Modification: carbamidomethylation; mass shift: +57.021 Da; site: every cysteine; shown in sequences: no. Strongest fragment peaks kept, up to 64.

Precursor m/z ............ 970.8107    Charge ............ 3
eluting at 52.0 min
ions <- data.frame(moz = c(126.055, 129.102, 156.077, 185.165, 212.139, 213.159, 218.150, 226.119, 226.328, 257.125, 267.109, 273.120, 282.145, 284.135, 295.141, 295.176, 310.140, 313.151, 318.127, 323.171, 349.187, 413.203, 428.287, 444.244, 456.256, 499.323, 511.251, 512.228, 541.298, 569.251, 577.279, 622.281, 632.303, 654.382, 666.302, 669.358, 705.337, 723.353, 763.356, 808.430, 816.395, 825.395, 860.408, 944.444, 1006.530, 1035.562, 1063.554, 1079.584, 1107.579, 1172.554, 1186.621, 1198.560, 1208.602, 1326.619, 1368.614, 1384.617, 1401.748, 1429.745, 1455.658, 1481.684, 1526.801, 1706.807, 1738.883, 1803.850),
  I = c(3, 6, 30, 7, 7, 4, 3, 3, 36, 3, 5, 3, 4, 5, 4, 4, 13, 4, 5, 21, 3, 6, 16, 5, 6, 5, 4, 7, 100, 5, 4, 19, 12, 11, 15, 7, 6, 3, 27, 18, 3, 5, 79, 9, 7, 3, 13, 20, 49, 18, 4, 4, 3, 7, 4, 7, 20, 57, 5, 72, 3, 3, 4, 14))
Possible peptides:
1. RPTTPGPTPTTPPQPPDPSQPPPGPMQH (prob. 99%)
Mods: none; Intensity explained: 66%; From protein: E3 ubiquitin-protein ligase PPP1R11 (Ppp1r11, Q6MFY6); Precursor neutral mass: 2909.410 Da; Residues the ladder does not order: R1-T4, P5-T8, P9-T10, P13-Q14, P16-D17, P18-Q20, P25-M26
Fragment assignments:
  156.077 y1
  284.135 y2
  512.228 y4
  569.251 y5
  666.302 y6
  763.356 y7
  860.408 y8
  1172.554 y11
  1481.684 y14
  1706.807 y16
  1803.850 y17
  456.256 b4
  808.430 b8
  1006.530 b10
  1107.579 b11
  1429.745 b14
  1526.801 b15
  1738.883 b17
  267.109 y2-NH3
  944.444 y18-NH3++
  444.244 b9-H2O++
  1186.621 b12-H2O
  1079.584 a11
  1401.748 a14
  226.119 int(PQ)
  295.141 int(PSQ-H2O)
  310.140 int(PPD)
  313.151 int(PSQ)
  323.171 int(PPQ)
  349.187 int(PPPG)
  577.279 int(PPPGPM)
  622.281 int(PPDPSQ)
  632.303 int(PPQPPD)

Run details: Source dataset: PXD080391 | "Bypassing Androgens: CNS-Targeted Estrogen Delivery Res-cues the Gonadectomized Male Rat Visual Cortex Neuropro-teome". Source organism: Rattus norvegicus. Sample details: strain: Brown Norway; material: visual cortex; treatment: orchiectomy. Enzyme: trypsin. Instrument = Orbitrap Exploris 480.